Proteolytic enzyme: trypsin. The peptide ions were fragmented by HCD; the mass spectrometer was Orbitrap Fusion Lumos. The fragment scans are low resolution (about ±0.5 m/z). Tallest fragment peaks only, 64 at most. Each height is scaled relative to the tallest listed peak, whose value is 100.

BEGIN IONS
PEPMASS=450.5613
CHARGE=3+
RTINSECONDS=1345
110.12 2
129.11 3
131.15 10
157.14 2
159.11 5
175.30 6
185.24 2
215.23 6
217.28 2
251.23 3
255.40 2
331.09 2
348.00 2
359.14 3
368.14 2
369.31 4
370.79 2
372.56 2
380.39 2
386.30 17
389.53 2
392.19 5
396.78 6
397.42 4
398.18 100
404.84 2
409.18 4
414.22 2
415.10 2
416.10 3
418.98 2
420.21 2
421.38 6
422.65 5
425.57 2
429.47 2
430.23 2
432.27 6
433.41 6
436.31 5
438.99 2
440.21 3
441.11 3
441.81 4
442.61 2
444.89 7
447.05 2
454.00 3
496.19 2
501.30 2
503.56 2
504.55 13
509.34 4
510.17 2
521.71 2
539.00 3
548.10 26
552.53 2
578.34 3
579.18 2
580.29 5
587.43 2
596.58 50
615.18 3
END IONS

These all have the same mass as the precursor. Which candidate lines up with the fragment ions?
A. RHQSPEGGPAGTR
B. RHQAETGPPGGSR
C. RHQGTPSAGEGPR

The answer is A, RHQSPEGGPAGTR.

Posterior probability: 0.99
Peak assignments:
175.30	y1
386.30	y4-H2O